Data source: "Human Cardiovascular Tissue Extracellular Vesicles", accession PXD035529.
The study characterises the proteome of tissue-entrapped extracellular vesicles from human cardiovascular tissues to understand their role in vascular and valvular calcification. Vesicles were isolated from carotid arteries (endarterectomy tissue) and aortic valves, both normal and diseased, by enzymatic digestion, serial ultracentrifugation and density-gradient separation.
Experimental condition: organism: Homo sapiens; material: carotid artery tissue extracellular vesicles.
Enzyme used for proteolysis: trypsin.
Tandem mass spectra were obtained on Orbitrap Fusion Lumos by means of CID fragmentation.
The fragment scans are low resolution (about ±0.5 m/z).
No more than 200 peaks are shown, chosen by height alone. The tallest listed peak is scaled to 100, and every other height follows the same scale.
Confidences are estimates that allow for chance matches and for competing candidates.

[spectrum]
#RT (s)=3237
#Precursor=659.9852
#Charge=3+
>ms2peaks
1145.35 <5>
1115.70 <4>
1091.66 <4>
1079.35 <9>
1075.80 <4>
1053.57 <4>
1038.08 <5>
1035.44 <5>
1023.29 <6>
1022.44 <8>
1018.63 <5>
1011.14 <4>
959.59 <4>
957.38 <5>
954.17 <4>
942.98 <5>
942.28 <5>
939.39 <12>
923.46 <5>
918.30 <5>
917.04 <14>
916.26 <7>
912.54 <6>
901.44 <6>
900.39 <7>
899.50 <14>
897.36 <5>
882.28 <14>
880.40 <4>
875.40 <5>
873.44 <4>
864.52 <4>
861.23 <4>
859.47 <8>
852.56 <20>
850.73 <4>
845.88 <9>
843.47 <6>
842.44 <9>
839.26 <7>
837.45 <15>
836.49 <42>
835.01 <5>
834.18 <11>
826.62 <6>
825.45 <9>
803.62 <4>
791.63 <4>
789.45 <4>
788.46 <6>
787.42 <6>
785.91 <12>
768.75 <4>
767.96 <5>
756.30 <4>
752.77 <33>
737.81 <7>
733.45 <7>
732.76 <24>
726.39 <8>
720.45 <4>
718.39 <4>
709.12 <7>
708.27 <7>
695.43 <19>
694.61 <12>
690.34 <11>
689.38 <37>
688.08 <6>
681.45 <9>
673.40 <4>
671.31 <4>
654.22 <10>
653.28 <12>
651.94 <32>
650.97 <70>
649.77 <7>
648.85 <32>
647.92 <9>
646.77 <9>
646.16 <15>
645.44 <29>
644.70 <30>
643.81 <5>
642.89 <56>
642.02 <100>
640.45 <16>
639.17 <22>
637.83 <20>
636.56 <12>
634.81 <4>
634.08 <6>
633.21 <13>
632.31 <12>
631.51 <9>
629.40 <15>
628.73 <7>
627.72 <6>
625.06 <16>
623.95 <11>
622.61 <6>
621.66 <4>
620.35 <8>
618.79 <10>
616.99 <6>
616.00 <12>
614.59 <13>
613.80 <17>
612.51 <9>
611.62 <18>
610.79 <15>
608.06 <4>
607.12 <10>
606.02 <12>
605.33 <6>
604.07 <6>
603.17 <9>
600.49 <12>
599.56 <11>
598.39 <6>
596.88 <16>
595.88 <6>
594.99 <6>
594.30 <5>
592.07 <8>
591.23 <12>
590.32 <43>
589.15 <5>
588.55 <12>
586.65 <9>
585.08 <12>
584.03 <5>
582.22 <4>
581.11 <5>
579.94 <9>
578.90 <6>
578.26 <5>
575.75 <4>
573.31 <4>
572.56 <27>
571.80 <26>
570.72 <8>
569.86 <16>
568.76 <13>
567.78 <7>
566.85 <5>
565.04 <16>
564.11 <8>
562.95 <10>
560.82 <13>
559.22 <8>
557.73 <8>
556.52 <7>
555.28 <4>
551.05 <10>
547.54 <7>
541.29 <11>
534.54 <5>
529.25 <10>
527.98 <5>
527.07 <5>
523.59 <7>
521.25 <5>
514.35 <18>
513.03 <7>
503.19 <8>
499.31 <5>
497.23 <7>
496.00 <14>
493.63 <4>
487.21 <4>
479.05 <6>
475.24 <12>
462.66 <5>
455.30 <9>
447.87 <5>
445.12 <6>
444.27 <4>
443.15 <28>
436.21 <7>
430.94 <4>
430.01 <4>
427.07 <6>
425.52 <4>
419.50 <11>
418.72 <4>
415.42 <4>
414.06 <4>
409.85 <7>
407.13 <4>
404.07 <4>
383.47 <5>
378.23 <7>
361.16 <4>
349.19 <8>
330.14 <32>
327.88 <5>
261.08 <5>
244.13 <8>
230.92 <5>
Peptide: M[Oxidation]P[Oxidation]HQLFIGGEFVDAEGAK
Estimated confidence: 50%
Also possible: M[Oxidation]PH[Oxidation]QLFIGGEFVDAEGAK (prob. 35%)
The peaks do not settle the modification site.
Protein's organism: Homo sapiens
Measured neutral mass: 1976.934 Da
Marked peaks (top candidate): b2 (261.08), y5 (475.24), b10++ (571.80), y6 (590.32), y6 isotope (591.23), y12++ (596.88), b5 (639.17), b11++ (645.44), y7 (689.38), y7 isotope (690.34), b13++ (752.77), y8 (836.49), y8 isotope (837.45), b15++ (852.56), b7 (899.50), b7 isotope (900.39), y10 (1022.44), y10 isotope (1023.29)